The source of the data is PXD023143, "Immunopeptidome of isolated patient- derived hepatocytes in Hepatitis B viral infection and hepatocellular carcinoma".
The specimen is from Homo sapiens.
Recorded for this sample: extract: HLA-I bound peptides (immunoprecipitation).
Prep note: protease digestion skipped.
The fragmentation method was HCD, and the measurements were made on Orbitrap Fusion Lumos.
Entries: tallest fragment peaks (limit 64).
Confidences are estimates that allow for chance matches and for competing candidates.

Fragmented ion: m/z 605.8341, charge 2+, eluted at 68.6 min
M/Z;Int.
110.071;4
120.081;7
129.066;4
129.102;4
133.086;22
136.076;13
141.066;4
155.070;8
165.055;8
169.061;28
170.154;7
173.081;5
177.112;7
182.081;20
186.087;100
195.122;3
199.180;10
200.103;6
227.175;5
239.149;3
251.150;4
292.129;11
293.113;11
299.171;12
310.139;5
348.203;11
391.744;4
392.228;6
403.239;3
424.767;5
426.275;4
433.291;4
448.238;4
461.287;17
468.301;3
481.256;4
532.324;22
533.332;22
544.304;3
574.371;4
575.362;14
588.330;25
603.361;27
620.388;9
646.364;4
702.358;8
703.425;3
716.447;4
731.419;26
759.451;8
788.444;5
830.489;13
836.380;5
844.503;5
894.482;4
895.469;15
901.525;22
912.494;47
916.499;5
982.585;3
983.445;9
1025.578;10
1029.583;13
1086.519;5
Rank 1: GQIPLHLAAQY
Confidence in the match: near certain, 99%
Mods: none | Molecular formula: C56H87N15O15 | Calculated monoisotopic mass: 1209.6506 Da | Precursor mass error: +2.5 ppm | Intensity explained: 61% | Bond coverage: 8 of 10 | Protein: Caskin-2 (CASKIN2, Q8WXE0) | Protein positions: 115-125 | Protein's organism: Homo sapiens | Neutral mass: 1209.654 Da | Residues whose order the peaks leave open: G1-Q2, P4-L5
Peak identities:
110.071,imm(H)
136.076,imm(Y)
169.061,b2-NH3
182.081,y1
186.087,b2
200.103,internal AQ
251.150,internal LH
292.129,y2-H2O
293.113,y2-NH3
299.171,b3
310.139,y2
348.203,internal PLH
448.238,y8-NH3(2+)
461.287,internal IPLH
532.324,internal PLHLA
603.361,internal PLHLAA
646.364,b6
702.358,y6
759.451,b7
830.489,b8
895.469,y8-NH3
901.525,b9
912.494,y8
1025.578,y9
1029.583,b10